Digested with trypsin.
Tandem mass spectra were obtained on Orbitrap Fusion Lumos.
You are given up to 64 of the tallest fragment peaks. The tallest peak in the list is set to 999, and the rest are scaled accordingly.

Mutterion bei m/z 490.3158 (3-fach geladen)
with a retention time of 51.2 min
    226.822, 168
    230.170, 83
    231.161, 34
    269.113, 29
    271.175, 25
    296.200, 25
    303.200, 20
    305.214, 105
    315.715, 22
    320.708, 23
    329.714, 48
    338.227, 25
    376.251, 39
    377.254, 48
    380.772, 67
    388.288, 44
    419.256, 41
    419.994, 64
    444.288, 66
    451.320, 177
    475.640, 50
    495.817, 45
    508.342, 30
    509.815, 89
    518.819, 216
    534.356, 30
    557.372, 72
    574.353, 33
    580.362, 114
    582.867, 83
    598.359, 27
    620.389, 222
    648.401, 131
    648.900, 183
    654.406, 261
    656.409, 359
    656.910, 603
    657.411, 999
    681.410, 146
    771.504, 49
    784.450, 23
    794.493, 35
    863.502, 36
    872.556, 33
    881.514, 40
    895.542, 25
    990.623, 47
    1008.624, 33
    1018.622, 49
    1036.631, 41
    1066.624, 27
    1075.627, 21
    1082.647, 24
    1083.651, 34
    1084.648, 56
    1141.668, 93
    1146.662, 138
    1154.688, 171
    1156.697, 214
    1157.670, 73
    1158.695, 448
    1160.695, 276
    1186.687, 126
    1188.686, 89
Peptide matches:
1) (tmtpro)-RLTLTEK(tmtpro), 0.90
Modifications: a TMTpro tag on the N-terminus and a TMTpro tag on K7
Formula: C53[13C]14H119N13[15N]4O18
Monoisotopic mass: 1467.9270 Da
Share of listed intensity explained: 15%
Bond coverage: 6 of 6
Stretches of unproven order: none
Ions assigned:
    226.822, 168 ?
    230.170, 83 ?
    231.161, 34 b1++
    269.113, 29 ?
    271.175, 25 ?
    296.200, 25 ?
    303.200, 20 ?
    305.214, 105 tag ion
    315.715, 22 ?
    320.708, 23 ?
    329.714, 48 b3-NH3++
    338.227, 25 b3++
    376.251, 39 ?
    377.254, 48 ?
    380.772, 67 ?
    388.288, 44 ?
    419.256, 41 ?
    419.994, 64 ?
    444.288, 66 ?
    451.320, 177 y1
    475.640, 50 ?
    495.817, 45 ?
    508.342, 30 ?
    509.815, 89 b6++
    518.819, 216 ?
    534.356, 30 ?
    557.372, 72 b2-NH3
    574.353, 33 ?
    580.362, 114 y2
    582.867, 83 ?
    598.359, 27 ?
    620.389, 222 ?
    648.401, 131 ?
    648.900, 183 ?
    654.406, 261 ?
    656.409, 359 ?
    656.910, 603 ?
    657.411, 999 ?
    681.410, 146 y3
    771.504, 49 b4-NH3
    784.450, 23 ?
    794.493, 35 y4
    863.502, 36 ?
    872.556, 33 b5-NH3
    881.514, 40 ?
    895.542, 25 y5
    990.623, 47 y6-H2O
    1008.624, 33 y6
    1018.622, 49 b6
    1036.631, 41 ?
    1066.624, 27 ?
    1075.627, 21 ?
    1082.647, 24 ?
    1083.651, 34 ?
    1084.648, 56 ?
    1141.668, 93 ?
    1146.662, 138 ?
    1154.688, 171 ?
    1156.697, 214 ?
    1157.670, 73 ?
    1158.695, 448 ?
    1160.695, 276 ?
    1186.687, 126 ?
    1188.686, 89 ?